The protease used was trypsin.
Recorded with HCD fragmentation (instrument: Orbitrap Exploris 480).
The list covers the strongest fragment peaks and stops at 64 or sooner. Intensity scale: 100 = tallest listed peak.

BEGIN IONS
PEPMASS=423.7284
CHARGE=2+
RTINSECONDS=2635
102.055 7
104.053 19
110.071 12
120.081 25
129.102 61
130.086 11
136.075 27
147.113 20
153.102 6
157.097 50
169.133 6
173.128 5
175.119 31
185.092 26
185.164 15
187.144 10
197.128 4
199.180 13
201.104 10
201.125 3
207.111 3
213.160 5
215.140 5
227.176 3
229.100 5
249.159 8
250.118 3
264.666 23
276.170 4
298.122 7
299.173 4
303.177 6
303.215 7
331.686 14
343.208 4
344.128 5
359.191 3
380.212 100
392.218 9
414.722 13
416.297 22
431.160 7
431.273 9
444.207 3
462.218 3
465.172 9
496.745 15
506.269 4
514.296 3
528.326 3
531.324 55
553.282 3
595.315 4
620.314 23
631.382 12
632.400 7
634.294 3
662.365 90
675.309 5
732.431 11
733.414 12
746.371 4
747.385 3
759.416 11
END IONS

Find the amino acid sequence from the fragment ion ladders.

Precursor record: m/z 423.7284 | charge 2+ | neutral mass 845.442 Da.

With water plus a proton (19.018) as the starting point, the y ladder from the C-terminus reads:
y1 175.119: +156.101 = R
y2 303.215: +128.096 = K
y3 416.297: +113.082 = L/I
y4 531.324: +115.027 = D
y5 662.365: +131.041 = M
y6 759.416: +97.051 = P
Step from the last y ion to MH+: 87.03 = S

Start at 1.007 (a proton) and follow the b series from the N-terminus:
b2 185.092: +184.085 = perhaps P + S (order unknown)
b4 431.160: +246.068 = perhaps D + M (order unknown)
How far from the last b ion to MH+ minus water? 397.28 = a gap (residues unknown)

With a calculated mass of 845.443 Da, SPMDIKR is the matched peptide. Note that the steps do not separate L from I.

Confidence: 0.99
Peaks accounted for: 175.12 is y1 | 303.22 is y2 | 416.30 is y3 | 531.32 is y4 | 662.37 is y5 | 331.69 is y5++ | 759.42 is y6 | 380.21 is y6++ | 185.09 is b2 | 431.16 is b4 | 514.30 is y4-NH3 | 298.12 is b3-H2O | 157.10 is a2 | 414.72 is parent-H2O++ | 201.10 is internal PM-CO | 229.10 is internal PM | 344.13 is internal PMD | 104.05 is M immonium